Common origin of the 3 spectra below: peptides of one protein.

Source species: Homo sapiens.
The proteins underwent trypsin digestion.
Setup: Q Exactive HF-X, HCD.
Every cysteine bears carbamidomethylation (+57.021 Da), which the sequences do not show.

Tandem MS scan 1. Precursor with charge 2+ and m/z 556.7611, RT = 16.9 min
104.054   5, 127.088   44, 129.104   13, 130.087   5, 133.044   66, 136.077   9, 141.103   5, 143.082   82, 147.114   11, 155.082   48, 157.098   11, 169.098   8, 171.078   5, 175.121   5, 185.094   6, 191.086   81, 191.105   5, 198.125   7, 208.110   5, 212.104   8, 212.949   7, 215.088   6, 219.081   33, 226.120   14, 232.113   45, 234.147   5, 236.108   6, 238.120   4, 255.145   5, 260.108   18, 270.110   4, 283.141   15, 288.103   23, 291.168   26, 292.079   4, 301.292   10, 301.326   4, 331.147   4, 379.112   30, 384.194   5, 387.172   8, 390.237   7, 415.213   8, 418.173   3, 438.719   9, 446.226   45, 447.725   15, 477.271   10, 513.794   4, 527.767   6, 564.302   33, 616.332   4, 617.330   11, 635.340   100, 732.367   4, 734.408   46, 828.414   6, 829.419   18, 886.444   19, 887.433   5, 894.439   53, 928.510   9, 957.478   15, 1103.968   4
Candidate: SMCVASSVGSK
Posterior probability: 0.99
Annotation: 104.054 (Imm-M) | 129.104 (y1-H2O) | 130.087 (y1-NH3) | 133.044 (Imm-C(cam)) | 147.114 (y1) | 157.098 (internal-VG) | 191.086 (a2) | 219.081 (b2) | 232.113 (internal-CV-CO) | 234.147 (y2) | 260.108 (internal-CV) | 291.168 (y3) | 292.079 (internal-MC) | 331.147 (internal-CVA) | 379.112 (b3) | 390.237 (y4) | 438.719 (y9-H2O++) | 447.725 (y9++) | 477.271 (y5) | 564.302 (y6) | 617.330 (y7-H2O) | 635.340 (y7) | 734.408 (y8) | 894.439 (y9)

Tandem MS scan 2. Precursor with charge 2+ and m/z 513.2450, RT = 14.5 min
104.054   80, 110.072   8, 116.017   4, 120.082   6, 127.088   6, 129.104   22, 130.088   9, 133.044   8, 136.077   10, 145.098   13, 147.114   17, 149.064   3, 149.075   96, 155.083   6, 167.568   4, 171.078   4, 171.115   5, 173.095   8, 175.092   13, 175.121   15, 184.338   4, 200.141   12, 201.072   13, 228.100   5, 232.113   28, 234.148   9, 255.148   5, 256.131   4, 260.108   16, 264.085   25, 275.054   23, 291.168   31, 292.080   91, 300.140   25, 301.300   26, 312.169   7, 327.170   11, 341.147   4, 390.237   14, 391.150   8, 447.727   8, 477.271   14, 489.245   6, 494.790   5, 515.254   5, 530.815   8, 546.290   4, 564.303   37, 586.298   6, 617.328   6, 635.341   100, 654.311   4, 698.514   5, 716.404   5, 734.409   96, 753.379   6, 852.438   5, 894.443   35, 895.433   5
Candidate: MCVASSVGSK
Posterior probability: 0.99
Annotation: 104.054 (Imm-M) | 129.104 (y1-H2O) | 130.088 (y1-NH3) | 133.044 (Imm-C(cam)) | 147.114 (y1) | 171.115 (internal-VA) | 232.113 (internal-CV-CO) | 234.148 (y2) | 260.108 (internal-CV) | 264.085 (a2) | 291.168 (y3) | 292.080 (b2) | 390.237 (y4) | 391.150 (b3) | 447.727 (y9++) | 477.271 (y5) | 546.290 (y6-H2O) | 564.303 (y6) | 617.328 (y7-H2O) | 635.341 (y7) | 716.404 (y8-H2O) | 734.409 (y8) | 894.443 (y9)

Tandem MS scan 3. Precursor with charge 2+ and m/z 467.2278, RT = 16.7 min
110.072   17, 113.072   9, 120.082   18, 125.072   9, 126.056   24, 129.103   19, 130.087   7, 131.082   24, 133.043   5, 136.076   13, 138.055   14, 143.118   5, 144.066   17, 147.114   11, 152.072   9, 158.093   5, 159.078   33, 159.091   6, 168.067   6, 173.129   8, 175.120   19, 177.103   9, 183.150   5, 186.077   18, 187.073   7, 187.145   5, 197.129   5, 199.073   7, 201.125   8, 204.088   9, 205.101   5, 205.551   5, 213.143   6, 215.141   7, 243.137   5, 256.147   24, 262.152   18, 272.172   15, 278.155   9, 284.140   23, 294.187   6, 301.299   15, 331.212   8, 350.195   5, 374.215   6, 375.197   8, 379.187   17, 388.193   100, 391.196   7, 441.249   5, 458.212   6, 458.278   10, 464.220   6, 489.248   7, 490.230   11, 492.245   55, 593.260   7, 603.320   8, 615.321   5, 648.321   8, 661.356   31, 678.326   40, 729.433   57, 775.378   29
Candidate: GTPWTESR
Posterior probability: 0.99
Annotation: 131.082 (a2) | 158.093 (y1-NH3) | 159.078 (b2) | 159.091 (Imm-W) | 175.120 (y1) | 262.152 (y2) | 379.187 (y6-H2O++) | 388.193 (y6++) | 391.196 (y3) | 492.245 (y4) | 678.326 (y5) | 775.378 (y6)

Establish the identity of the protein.
Interleukin-6 receptor subunit alpha (IL6R, P08887).

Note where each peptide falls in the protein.
SMCVASSVGSK (191-201), MCVASSVGSK (192-201), GTPWTESR (312-319).

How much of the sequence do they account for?
19 of 468 amino acid residues (4%).